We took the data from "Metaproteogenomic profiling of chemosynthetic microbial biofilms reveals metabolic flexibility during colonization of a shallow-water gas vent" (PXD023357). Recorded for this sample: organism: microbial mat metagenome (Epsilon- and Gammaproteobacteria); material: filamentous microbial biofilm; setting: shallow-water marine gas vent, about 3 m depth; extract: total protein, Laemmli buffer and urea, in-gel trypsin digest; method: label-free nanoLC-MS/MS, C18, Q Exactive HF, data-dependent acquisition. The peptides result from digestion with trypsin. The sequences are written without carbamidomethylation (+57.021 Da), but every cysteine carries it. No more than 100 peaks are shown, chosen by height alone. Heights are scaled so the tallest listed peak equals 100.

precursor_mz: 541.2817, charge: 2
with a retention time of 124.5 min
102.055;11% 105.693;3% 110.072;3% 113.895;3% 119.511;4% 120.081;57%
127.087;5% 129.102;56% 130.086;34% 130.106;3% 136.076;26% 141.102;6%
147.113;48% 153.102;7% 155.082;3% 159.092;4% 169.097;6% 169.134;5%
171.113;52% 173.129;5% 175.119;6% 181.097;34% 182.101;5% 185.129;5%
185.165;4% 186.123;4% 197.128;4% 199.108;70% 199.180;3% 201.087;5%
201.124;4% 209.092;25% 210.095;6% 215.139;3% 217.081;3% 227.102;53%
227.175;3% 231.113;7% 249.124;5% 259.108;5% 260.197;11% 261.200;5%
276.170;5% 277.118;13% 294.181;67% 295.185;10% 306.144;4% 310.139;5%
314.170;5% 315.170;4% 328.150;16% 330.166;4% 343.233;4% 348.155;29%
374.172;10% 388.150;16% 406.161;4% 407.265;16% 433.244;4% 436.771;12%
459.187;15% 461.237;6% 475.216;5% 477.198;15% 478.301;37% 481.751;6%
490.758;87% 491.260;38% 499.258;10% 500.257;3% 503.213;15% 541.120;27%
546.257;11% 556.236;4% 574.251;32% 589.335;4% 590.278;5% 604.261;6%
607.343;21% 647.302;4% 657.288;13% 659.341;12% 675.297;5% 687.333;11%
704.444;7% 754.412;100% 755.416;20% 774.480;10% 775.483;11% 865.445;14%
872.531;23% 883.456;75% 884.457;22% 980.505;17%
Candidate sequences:
1) TPEFEAIFK (prob. 99%)
Modified residues: none
Molecular formula: C52H76N10O15
Error: -0.3 ppm
Share of listed intensity explained: 80%
Bonds covered: 8 of 8
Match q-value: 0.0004
Precursor neutral mass: 1080.549 Da
Stretches of unproven order: none
Marked peaks: 102.055 is imm E | 120.081 is imm F | 129.102 is y1-H2O | 130.086 is y1-NH3 | 130.106 is y1-H2O isotope | 147.113 is y1 | 171.113 is a2 | 181.097 is b2-H2O | 182.101 is b2-H2O isotope | 185.129 is AI internal | 199.108 is b2 | 201.087 is EA internal | 209.092 is PE-H2O internal | 210.095 is PE-H2O internal isotope | 227.102 is PE internal | 249.124 is EF-CO internal | 259.108 is EF-H2O internal | 276.170 is y2-H2O | 277.118 is EF internal | 294.181 is y2 | 295.185 is y2 isotope | 310.139 is b3-H2O | 314.170 is EAI internal | 328.150 is b3 | 348.155 is FEA internal | 374.172 is PEF internal | 388.150 is EFE-H2O internal | 406.161 is EFE internal | 407.265 is y3 | 461.237 is FEAI internal | 475.216 is b4 | 477.198 is EFEA internal | 478.301 is y4 | 481.751 is y8-H2O(2+) | 490.758 is y8(2+) | 491.260 is y8(2+) isotope | 503.213 is PEFE internal | 574.251 is PEFEA internal | 589.335 is y5-H2O | 604.261 is b5 | 607.343 is y5 | 647.302 is a6 | 657.288 is b6-H2O | 675.297 is b6 | 687.333 is PEFEAI internal | 754.412 is y6 | 755.416 is y6 isotope | 865.445 is y7-H2O | 883.456 is y7 | 884.457 is y7 isotope | 980.505 is y8